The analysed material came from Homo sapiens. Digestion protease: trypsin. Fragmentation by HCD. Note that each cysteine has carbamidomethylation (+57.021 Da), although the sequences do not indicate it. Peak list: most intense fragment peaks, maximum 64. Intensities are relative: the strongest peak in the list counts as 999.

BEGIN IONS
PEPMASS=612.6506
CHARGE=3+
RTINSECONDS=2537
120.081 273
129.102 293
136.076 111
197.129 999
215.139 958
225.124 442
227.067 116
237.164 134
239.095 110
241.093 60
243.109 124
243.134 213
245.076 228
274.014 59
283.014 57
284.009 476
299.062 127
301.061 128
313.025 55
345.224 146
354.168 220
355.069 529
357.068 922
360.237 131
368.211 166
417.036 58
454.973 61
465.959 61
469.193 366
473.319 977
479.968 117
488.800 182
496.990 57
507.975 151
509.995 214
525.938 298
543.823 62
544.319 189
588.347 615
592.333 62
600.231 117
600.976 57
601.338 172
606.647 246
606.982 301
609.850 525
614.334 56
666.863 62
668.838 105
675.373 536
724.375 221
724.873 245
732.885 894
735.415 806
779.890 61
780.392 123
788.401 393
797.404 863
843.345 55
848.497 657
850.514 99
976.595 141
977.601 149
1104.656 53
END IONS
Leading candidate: ELEDMNQKLFDLRGK, probability 99%
PTMs: none | Molecular formula: C79H130N22O26S | Calculated monoisotopic mass: 1834.9247 Da | Matched intensity: 69% | Residues whose order the peaks leave open: E1-L2, R13-K15
Explained peaks: 120.08 (immonium F) | 129.10 (y1-18) | 215.14 (a2) | 225.12 (b2-18) | 227.07 (internal-ED-18) | 237.16 (y4^2+) | 243.11 (internal-NQ) | 243.13 (b2) | 245.08 (internal-ED) | 354.17 (b3-18) | 360.24 (y3) | 368.21 (y6^2+) | 469.19 (b4-18) | 473.32 (y4) | 488.80 (y8^2+) | 543.82 (y9-18^2+) | 544.32 (y9-17^2+) | 588.35 (y5) | 600.23 (b5-18) | 601.34 (y10-17^2+) | 606.65 (parent-18^3+) | 606.98 (parent-18^3+ 13C) | 609.85 (y10^2+) | 666.86 (y11-17^2+) | 675.37 (y11^2+) | 724.38 (y12-17^2+) | 724.87 (y12-17^2+ 13C) | 732.89 (y12^2+) | 735.42 (y6) | 788.40 (y13-18^2+) | 797.40 (y13^2+) | 848.50 (y7) | 976.60 (y8) | 977.60 (y8 13C) | 1104.66 (y9)